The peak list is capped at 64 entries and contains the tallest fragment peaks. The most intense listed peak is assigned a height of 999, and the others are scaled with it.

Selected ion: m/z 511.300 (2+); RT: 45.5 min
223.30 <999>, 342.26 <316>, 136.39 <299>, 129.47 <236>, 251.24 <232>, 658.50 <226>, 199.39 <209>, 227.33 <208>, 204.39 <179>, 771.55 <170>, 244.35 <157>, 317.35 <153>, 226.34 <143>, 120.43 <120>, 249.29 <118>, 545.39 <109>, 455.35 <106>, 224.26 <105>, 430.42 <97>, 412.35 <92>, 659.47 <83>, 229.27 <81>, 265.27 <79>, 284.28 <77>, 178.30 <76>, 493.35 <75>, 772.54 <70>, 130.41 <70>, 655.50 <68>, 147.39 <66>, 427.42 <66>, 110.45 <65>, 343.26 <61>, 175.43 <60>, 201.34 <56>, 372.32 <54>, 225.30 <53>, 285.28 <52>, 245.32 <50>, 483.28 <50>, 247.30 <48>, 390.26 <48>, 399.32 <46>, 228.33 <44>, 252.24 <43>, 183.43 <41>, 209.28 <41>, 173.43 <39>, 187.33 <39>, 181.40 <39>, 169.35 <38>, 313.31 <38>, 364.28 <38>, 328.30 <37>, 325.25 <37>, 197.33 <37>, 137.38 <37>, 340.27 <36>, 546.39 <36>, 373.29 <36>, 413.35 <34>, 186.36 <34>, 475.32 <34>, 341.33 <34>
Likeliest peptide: SYILDLLGK (confident, 99%)
Molecular formula: C48H80N10O14
Share of listed intensity explained: 38%
Backbone bonds with an ion: 6 of 8
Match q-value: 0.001
Organism: Apis mellifera
Specificity: one end was not made by the enzyme
Fragment matches:
| m/z | ion |
|---|---|
| 204.39 | y2 |
| 223.30 | a2 |
| 251.24 | b2 |
| 317.35 | y3 |
| 364.28 | b3 |
| 412.35 | y4-H2O |
| 430.42 | y4 |
| 545.39 | y5 |
| 546.39 | y5 iso1 |
| 658.50 | y6 |
| 659.47 | y6 iso1 |
| 771.55 | y7 |
| 772.54 | y7 iso1 |

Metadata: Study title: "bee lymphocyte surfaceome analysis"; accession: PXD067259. The sample originates from Apis mellifera. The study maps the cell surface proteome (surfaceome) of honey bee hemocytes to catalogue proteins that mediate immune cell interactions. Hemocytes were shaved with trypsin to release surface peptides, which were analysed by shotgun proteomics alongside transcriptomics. Sample details: material: hemocytes; extract: cell-surface tryptic shaving peptides. Proteolysis: trypsin. MS2 spectra: HCD, acquired on Orbitrap Exploris 240. Fragment tolerance: 0.5 m/z.